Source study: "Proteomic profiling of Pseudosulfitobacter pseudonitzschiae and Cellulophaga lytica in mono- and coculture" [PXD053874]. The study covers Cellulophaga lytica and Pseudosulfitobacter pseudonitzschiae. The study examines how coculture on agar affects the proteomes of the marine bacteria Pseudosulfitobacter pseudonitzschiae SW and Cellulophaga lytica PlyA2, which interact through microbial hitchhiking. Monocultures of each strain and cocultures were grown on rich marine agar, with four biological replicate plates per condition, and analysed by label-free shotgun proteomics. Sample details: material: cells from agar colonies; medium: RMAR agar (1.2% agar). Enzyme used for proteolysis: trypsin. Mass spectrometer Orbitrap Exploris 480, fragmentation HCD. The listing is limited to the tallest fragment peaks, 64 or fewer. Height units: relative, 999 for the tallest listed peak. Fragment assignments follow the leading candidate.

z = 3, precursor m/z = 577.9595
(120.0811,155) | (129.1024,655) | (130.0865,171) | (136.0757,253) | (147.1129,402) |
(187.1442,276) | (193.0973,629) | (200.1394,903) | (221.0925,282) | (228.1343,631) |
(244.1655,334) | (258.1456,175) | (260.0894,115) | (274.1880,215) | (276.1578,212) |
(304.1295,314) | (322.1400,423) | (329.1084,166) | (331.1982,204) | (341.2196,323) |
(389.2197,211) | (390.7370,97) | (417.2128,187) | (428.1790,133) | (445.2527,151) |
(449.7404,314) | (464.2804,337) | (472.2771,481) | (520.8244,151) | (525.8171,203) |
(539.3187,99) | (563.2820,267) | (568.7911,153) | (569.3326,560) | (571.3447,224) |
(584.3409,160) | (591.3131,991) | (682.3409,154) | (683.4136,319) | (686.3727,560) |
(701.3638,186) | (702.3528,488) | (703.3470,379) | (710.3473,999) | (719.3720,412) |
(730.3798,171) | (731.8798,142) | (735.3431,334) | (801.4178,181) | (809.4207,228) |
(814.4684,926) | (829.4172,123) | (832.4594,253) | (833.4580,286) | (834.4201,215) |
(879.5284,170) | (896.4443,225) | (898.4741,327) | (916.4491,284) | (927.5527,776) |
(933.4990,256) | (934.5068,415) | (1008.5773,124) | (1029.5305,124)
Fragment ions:
Imm-F	120.08
y(1)-H2O	129.10
y(1)-NH3	130.09
Imm-Y	136.08
y(1)	147.11
y(5)	682.34
b(6)	703.35
y(6)	829.42
y(7)	916.45
y(8)	1029.53
Likeliest peptide: FKENPSLSFDEYKK
Estimated confidence: probable
Modified residues: none | Formula: C80H118N18O25 | Calculated mass: 1730.8516 Da | Share of listed intensity explained: 13% | Bond coverage: 5 of 13 | Observed mass: 1730.857 Da | Order taken from the database: F1-S6, D10-K13
Looks chimeric with: GYTIQPYSPK, 2+, precursor 577.30. Ions: b(2) 221.09, y(2) 244.17, b(3) 322.14, y(3) 331.20, b(5) 563.28, y(6) 719.37, y(7) 832.46